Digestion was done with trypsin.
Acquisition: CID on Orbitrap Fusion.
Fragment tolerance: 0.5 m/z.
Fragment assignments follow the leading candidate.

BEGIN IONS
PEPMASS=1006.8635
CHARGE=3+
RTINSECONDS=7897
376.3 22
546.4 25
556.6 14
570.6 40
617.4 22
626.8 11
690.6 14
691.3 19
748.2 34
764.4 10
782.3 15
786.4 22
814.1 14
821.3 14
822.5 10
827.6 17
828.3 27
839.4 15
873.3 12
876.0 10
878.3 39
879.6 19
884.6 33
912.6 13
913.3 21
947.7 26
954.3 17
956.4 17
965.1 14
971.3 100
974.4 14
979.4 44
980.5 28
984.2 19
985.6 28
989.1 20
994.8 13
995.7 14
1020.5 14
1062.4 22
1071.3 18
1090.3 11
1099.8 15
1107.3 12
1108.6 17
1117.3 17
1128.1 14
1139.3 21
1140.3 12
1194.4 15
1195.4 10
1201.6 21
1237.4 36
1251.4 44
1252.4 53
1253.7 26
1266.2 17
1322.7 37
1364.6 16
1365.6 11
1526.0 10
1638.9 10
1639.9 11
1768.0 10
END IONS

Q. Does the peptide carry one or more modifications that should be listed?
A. Yes, record a TMT 6/10/11-plex tag on the N-terminus, carbamidomethylation on C12 and a TMT 6/10/11-plex tag on K24.

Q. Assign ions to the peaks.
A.
  376.3 y1
  546.4 y3
  570.6 b8++
  617.4 y4
  626.8 b9++
  690.6 b10++
  748.2 b11++
  764.4 y5
  786.4 b5
  821.3 y6
  822.5 y6 M+1
  828.3 b12++
  873.3 b6
  878.3 y7
  884.6 b13++
  913.3 b14++
  956.4 b15++
  974.4 a7
  979.4 y8
  980.5 y8 M+1
  1020.5 b16++
  1071.3 b17++
  1099.8 b18++
  1107.3 y9
  1117.3 y19++
  1128.1 b19++
  1139.3 b8
  1140.3 b8 M+1
  1194.4 y10
  1195.4 y10 M+1
  1201.6 b20++
  1237.4 b21++
  1251.4 y11
  1252.4 b9
  1364.6 y12
  1365.6 y12 M+1
  1638.9 y14
  1639.9 y14 M+1

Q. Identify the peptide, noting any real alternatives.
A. [TMT6plex]-EVQTVSEHIQNC[Carbamidomethyl]LGSQTGGFAGIK[TMT6plex]
Match probability: 99%
Next best: n/a

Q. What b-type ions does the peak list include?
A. b5, b6, b8, b9, b10, b11, b12, b13, b14, b15, b16, b17, b18, b19, b20 and b21.